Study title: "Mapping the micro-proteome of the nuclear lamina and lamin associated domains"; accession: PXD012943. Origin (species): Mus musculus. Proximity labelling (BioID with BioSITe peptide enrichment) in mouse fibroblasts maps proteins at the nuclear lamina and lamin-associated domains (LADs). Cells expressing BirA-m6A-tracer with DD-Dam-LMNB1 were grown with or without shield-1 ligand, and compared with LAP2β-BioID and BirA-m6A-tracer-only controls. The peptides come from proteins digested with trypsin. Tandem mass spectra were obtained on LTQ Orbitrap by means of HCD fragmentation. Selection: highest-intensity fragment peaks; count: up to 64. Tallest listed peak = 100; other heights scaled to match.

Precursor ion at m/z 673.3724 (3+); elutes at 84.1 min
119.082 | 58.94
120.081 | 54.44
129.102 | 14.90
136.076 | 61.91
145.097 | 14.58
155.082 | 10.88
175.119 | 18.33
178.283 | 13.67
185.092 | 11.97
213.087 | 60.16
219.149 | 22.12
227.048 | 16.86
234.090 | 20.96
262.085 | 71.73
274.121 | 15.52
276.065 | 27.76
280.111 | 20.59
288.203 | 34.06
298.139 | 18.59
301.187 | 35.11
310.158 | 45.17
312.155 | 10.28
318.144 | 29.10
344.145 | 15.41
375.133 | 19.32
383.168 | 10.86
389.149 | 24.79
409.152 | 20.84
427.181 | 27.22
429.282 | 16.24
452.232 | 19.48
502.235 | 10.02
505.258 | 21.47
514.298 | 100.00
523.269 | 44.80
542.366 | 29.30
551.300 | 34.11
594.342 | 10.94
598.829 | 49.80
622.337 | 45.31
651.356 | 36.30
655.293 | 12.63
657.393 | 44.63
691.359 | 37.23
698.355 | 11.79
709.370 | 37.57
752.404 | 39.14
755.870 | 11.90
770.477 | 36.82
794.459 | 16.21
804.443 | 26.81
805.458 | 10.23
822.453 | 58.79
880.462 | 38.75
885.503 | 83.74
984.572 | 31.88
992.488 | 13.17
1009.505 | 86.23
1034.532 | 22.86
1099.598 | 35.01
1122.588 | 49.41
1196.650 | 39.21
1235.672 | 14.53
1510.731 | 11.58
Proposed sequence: APK[+226.0776]VSLPDVDLDLKGPK 35%
Assignments:
119.082 | 58.94 unknown
120.081 | 54.44 unknown
129.102 | 14.90 y1-H2O+
136.076 | 61.91 unknown
145.097 | 14.58 unknown
155.082 | 10.88 unknown
175.119 | 18.33 unknown
178.283 | 13.67 unknown
185.092 | 11.97 unknown
213.087 | 60.16 unknown
219.149 | 22.12 unknown
227.048 | 16.86 unknown
234.090 | 20.96 unknown
262.085 | 71.73 unknown
274.121 | 15.52 unknown
276.065 | 27.76 unknown
280.111 | 20.59 unknown
288.203 | 34.06 unknown
298.139 | 18.59 unknown
301.187 | 35.11 y3+
310.158 | 45.17 unknown
312.155 | 10.28 int. PDV
318.144 | 29.10 unknown
344.145 | 15.41 int. DLD
375.133 | 19.32 unknown
383.168 | 10.86 unknown
389.149 | 24.79 unknown
409.152 | 20.84 unknown
427.181 | 27.22 int. PDVD
429.282 | 16.24 y4+
452.232 | 19.48 unknown
502.235 | 10.02 unknown
505.258 | 21.47 b3-H2O+
514.298 | 100.00 unknown
523.269 | 44.80 b3+
542.366 | 29.30 y5+
551.300 | 34.11 int. PK[+226.0776]V
594.342 | 10.94 a4+
598.829 | 49.80 y11++
622.337 | 45.31 b4+
651.356 | 36.30 unknown
655.293 | 12.63 int. PDVDLD
657.393 | 44.63 y6+
691.359 | 37.23 b5-H2O+
698.355 | 11.79 unknown
709.370 | 37.57 b5+
752.404 | 39.14 unknown
755.870 | 11.90 unknown
770.477 | 36.82 y7+
794.459 | 16.21 a6+
804.443 | 26.81 b6-H2O+
805.458 | 10.23 unknown
822.453 | 58.79 b6+
880.462 | 38.75 unknown
885.503 | 83.74 y8+
984.572 | 31.88 y9+
992.488 | 13.17 unknown
1009.505 | 86.23 unknown
1034.532 | 22.86 b8+
1099.598 | 35.01 y10+
1122.588 | 49.41 unknown
1196.650 | 39.21 y11+
1235.672 | 14.53 unknown
1510.731 | 11.58 unknown